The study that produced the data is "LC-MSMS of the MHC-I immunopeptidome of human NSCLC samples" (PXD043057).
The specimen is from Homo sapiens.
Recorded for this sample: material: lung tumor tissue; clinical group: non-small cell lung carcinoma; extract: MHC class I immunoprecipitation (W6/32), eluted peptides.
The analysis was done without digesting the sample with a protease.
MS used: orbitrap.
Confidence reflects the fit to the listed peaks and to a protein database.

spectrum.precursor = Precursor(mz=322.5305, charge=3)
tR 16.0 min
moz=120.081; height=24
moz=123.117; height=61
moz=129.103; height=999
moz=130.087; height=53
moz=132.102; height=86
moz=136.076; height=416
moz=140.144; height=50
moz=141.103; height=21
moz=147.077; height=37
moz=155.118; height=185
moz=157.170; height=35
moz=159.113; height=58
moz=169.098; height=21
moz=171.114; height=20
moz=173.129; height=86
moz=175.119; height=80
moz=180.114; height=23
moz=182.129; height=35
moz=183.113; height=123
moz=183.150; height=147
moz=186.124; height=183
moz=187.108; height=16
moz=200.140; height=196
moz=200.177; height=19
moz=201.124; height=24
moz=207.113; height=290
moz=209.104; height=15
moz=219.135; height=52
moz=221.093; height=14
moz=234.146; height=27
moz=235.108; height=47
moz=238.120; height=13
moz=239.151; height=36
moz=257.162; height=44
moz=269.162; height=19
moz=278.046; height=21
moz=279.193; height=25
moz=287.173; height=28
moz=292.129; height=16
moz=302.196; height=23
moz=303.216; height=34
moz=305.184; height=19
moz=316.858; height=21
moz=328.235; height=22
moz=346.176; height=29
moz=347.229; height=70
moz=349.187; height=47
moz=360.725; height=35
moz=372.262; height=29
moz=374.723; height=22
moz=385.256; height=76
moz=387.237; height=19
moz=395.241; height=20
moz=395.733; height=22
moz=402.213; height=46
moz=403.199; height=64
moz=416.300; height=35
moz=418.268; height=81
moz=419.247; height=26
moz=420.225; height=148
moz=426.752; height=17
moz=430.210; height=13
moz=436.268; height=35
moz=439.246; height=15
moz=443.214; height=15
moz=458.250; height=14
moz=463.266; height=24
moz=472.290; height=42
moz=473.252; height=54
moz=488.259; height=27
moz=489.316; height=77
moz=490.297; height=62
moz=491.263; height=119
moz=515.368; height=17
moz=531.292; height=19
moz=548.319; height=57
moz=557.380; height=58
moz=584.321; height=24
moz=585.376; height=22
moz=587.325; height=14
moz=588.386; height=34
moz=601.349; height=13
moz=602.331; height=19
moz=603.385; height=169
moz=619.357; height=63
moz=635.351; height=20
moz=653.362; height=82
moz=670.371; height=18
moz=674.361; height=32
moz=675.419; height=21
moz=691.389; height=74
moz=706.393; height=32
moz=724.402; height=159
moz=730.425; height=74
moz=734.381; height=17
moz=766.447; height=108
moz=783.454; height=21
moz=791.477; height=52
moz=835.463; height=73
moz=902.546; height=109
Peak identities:
y1	132.102
y2	219.135
y3	347.229
y4	418.268
y6	603.385
y6^2+	302.196
y7	766.447
y8^2+	419.247
b2	200.140
b4	420.225
b5	548.319
b6	619.357
y2-H2O	201.124
y6-H2O	585.376
y7-H2O^2+	374.723
b2-H2O	182.129
b2-NH3	183.113
b3-NH3	346.176
b4-H2O	402.213
b4-NH3	403.199
b5-NH3	531.292
b6-H2O	601.349
b6-NH3	602.331
b7-NH3	730.425
parent-NH3^3+	316.858
int GKA	257.162
int AKS-H2O	269.162
int AKS	287.173
int AYG	292.129
int KAK	328.235
int YGK	349.187
int GKAK	385.256
imm Y	136.076
Sequences that fit: {"KAYGKAKSI": "very high, 99%"}
Modified residues: none; Formula: C44H76N12O12; Precursor mass error: -0.9 ppm; Share of listed intensity explained: 35%; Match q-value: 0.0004; Neutral mass: 964.570 Da; Order not shown by the fragments: none